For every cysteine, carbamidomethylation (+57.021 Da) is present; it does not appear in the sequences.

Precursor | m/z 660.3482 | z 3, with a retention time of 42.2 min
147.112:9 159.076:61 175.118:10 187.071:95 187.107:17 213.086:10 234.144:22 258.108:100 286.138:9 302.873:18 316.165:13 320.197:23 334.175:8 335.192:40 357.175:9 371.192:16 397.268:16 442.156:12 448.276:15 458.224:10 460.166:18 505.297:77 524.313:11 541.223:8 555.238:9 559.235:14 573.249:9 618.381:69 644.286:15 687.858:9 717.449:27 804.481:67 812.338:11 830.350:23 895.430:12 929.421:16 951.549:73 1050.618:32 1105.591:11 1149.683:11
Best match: DAALSDAGEVVFSVLGLTSK
Confidence in the match: firm, 99%
Modified residues: none | Precursor error: -1.6 ppm | Explained intensity: 83% | Backbone bonds with an ion: 17 of 19 | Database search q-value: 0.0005 | From protein: Obscurin (Obscn, A2AAJ9) | Position in protein: 3230-3249 | Organism: Mus musculus | Observed mass: 1978.023 Da | Residues whose order the peaks leave open: D1-A2, G8-E9
Peak identities:
147.112 9 y1
159.076 61 a2
175.118 10 ?
187.071 95 b2
187.107 17 internal-SV
213.086 10 ?
234.144 22 y2
258.108 100 b3
286.138 9 internal-GEV
302.873 18 ?
316.165 13 internal-VFS-H2O
320.197 23 ?
334.175 8 internal-VFS
335.192 40 y3
357.175 9 internal-AGEV
371.192 16 b4
397.268 16 ?
442.156 12 ?
448.276 15 y4
458.224 10 b5
460.166 18 ?
505.297 77 y5
524.313 11 ?
541.223 8 ?
555.238 9 b6-H2O
559.235 14 ?
573.249 9 b6
618.381 69 y6
644.286 15 b7
687.858 9 ?
717.449 27 y7
804.481 67 y8
812.338 11 b9-H2O
830.350 23 b9
895.430 12 ?
929.421 16 b10
951.549 73 y9
1050.618 32 y10
1105.591 11 ?
1149.683 11 y11

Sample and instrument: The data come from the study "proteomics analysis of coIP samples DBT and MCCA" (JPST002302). Source organism: Mus musculus. Recorded for this sample: treatment: anti-MCCA antibody pull-down. Digest: trypsin. The spectra come from Q Exactive, and fragmentation was by HCD.